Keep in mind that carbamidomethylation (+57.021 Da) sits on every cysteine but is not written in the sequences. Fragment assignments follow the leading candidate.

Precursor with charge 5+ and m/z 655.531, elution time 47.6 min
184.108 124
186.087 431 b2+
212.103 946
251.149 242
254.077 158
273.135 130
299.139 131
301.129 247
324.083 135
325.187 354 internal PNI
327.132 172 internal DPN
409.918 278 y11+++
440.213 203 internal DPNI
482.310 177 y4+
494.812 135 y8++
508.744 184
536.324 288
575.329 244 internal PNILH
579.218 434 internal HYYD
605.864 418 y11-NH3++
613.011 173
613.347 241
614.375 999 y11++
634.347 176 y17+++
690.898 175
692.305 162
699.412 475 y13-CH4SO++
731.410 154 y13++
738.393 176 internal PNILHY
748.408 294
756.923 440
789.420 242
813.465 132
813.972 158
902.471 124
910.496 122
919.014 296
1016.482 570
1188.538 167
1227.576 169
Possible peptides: {"NAGDPNILHYYDPNIDSM(+15.99)PAAPPRRPIPR": 0.90}
Modifications: oxidation on M18
Formula: C144H221N43O43S
Calculated monoisotopic mass: 3272.6149 Da
Explained intensity: 44%
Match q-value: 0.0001
Protein match: Flagellum targeting protein kharon1 (LMXM_36_5850, E9AU20)
Protein positions: 458-486
Taxon: Leishmania mexicana
Residues whose order the peaks leave open: N1-A2, G3-D12, P13-D16, S17-M18, P19-A21, P22-R25, P26-R29

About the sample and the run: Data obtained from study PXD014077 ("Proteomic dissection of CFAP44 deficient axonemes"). Species sampled: Leishmania mexicana MHOM/GT/2001/U1103. Conditions of this sample: strain: MHOM/GT/2001/U1103 Cas9 T7; material: flagellar skeletons (axonemes) of promastigotes; genotype: parental (Cas9 T7); extract: detergent- and salt-insoluble flagellar skeleton fraction. The proteins underwent trypsin digestion. Acquisition details: instrument Q Exactive, fragmentation HCD.